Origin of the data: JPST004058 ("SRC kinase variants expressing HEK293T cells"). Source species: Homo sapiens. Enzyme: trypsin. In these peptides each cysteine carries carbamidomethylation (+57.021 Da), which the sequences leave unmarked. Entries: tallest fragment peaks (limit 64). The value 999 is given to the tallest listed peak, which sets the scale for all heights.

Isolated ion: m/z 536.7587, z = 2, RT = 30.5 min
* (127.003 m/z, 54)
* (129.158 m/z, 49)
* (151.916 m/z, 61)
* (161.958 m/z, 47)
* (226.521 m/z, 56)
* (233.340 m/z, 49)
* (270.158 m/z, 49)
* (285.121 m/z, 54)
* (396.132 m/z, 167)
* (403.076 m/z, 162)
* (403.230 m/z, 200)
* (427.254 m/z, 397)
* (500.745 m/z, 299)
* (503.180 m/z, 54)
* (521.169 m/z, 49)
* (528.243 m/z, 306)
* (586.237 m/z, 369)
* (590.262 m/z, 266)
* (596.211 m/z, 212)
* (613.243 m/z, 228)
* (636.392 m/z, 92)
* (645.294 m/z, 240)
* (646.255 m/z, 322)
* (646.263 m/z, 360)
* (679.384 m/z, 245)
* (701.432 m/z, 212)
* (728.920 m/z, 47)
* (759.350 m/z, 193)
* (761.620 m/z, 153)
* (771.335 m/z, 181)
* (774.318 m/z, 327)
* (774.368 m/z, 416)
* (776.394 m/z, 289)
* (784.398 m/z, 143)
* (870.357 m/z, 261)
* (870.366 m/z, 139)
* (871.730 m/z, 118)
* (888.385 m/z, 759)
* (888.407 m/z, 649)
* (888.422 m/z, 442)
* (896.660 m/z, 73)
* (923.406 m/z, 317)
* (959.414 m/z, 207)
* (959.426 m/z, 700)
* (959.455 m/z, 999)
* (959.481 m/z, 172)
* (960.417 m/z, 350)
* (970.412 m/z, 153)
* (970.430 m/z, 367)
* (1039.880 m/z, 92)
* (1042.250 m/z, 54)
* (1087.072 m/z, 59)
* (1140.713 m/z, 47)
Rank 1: LAELY(ph)VER (98%)
Molecular formula: C45H74N11O17P; Calculated monoisotopic mass: 1071.5002 Da; Backbone bonds with an ion: 5 of 7; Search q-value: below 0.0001; Precursor neutral mass: 1071.503 Da; Order not fixed by the main ion series: V6-R8
Ions assigned:
888.39 y6
959.43 y7
427.25 b4
646.26 y4
528.24 prec-17^2
403.23 y3
759.35 y5
870.37 y6-18